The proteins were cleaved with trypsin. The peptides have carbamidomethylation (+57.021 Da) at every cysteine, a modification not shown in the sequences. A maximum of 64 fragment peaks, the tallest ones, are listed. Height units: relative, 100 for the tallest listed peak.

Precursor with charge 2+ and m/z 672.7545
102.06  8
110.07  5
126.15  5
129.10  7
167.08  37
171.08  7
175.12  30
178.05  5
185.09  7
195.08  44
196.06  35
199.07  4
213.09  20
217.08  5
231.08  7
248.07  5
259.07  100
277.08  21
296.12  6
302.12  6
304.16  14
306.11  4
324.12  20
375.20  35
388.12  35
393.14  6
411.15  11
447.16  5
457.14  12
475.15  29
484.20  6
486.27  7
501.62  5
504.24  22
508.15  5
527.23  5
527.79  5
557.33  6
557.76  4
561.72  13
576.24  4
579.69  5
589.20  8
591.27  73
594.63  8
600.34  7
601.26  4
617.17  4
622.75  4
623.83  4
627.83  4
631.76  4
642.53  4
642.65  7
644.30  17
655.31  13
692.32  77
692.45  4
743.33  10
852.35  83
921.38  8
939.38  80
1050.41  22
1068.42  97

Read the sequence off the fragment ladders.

Neutral mass 1343.494 Da (precursor m/z 672.7545, 2+).

Starting from water plus a proton (19.018), the y series reads from the C-terminus:
y1 175.12: +156.10 = R
y2 304.16: +129.04 = E
y3 375.20: +71.04 = A
y4 504.24: +129.04 = E
y5 591.27: +87.03 = S
y6 692.32: +101.05 = T
y7 852.35: +160.03 = C(+57.02)
y8 939.38: +87.03 = S
y9 1068.42: +129.04 = E
Intact peptide (MH+) less the final y ion: 276.08 = perhaps E + M(+15.99) (order unknown)

Result: [276.08]ESCTSEAER, incomplete where a mass is shown.

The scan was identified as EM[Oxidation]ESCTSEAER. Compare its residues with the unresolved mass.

EM[Oxidation] accounts for the 276.08 gap (calc. 276.078).
Its calculated mass is 1343.497 Da, and the precursor gives 1343.494.

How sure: 99%
Peak identities:
y1	175.12
y2	304.16
y3	375.20
y4	504.24
y5	591.27
y6	692.32
y7	852.35
y8	939.38
y9	1068.42
b2	277.08
y8-H2O	921.38
y9-H2O	1050.41
b2-CH4SO	213.09
b2-H2O	259.07
b3-H2O	388.12
b4-H2O	475.15
a1	102.06
ES-H2O internal	199.07
ES internal	217.08
SC internal	248.07